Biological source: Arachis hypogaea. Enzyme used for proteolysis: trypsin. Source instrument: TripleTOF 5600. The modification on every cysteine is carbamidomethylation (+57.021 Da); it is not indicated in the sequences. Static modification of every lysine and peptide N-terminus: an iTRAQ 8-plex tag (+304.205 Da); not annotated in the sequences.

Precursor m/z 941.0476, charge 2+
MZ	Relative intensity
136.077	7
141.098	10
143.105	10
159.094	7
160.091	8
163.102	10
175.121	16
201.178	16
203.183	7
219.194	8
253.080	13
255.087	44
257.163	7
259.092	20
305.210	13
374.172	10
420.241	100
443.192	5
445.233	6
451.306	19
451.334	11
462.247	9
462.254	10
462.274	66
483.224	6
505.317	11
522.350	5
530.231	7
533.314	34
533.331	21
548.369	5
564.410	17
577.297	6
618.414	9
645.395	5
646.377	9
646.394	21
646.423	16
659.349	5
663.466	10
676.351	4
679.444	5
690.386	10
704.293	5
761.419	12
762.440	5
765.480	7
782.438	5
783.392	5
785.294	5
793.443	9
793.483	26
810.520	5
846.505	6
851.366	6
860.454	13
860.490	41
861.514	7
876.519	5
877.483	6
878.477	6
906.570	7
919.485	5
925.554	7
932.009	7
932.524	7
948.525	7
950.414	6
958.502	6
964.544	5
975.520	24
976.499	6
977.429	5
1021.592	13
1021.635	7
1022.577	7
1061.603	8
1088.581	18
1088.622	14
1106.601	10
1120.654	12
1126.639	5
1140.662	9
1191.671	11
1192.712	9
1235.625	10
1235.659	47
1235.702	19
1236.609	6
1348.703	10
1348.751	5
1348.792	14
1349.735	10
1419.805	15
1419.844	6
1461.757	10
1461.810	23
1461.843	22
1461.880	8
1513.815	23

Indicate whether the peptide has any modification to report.
No modifications to list.

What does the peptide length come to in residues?
Length: 14 residues.

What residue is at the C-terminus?
Arginine, written R.

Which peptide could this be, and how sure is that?
DLLFLDVALDSTVR - 0.99

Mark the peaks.
420.241 b1, 462.274 y4, 1235.659 y11, 860.490 y8, 793.483 b4, 975.520 y9, 1461.843 y13, 533.331 b2, 1088.581 y10, 175.121 y1, 646.423 b3, 1419.805 b10, 1021.592 b6, 1120.654 b7, 761.419 y7, 1191.671 b8, 690.386 y6, 618.414 a3, 257.163 y2-NH3, 765.480 a4, 906.570 b5, 932.524 prec-NH3²⁺, 958.502 y9-NH3, 577.297 y5, 445.233 y4-NH3, 1348.751 y12

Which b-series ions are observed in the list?
b1, b2, b3, b4, b5, b6, b7, b8 and b10.

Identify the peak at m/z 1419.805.
That's b10 at m/z 1419.805, in other words the first 10 residues (DLLFLDVALD), charge 1+.

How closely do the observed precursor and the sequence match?
Since the calculated m/z is 941.0354, the error works out to +13.0 ppm.

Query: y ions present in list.
y1, y4, y5, y6, y7, y8, y9, y10, y11, y12 and y13.